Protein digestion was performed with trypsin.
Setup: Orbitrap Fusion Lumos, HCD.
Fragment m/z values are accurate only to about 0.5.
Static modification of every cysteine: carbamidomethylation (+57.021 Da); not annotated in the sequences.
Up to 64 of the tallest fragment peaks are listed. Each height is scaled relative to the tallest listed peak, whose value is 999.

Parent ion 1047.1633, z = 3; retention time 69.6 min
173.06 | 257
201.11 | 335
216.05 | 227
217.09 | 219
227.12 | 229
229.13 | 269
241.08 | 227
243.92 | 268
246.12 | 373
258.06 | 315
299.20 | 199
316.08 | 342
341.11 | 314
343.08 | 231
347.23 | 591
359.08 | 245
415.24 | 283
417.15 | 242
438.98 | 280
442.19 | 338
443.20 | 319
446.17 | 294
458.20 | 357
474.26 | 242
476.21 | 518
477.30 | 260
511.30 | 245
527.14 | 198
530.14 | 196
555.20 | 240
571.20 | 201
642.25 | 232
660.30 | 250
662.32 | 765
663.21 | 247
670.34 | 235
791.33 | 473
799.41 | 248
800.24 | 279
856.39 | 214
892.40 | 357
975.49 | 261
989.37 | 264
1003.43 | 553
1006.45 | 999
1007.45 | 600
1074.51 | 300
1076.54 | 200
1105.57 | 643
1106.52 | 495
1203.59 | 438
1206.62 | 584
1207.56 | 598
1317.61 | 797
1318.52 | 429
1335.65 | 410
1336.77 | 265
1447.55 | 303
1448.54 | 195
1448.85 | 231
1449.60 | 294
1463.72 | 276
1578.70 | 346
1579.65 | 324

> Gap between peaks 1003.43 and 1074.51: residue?
The separation is 71.08, consistent with alanine (A) at residue mass 71.04.

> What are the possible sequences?
VKVDDLEGFAEGGMIDQETVNTEWETVK (99%)

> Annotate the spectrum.
* 229.13 = y2-NH3
* 246.12 = y2
* 299.20 = a3
* 347.23 = y3
* 442.19 = b4
* 458.20 = y4-H2O
* 476.21 = y4
* 662.32 = y5
* 663.21 = y5+i
* 670.34 = b6
* 791.33 = y6
* 799.41 = b7
* 856.39 = b8
* 892.40 = y7
* 975.49 = a9
* 989.37 = y8-NH3
* 1003.43 = b9
* 1006.45 = y8
* 1007.45 = y8+i
* 1074.51 = b10
* 1105.57 = y9
* 1106.52 = y9+i
* 1203.59 = b11
* 1206.62 = y10
* 1317.61 = b13
* 1318.52 = b13+i
* 1335.65 = y11
* 1336.77 = y11+i
* 1447.55 = b26^2
* 1463.72 = y12
* 1578.70 = y13
* 1579.65 = y13+i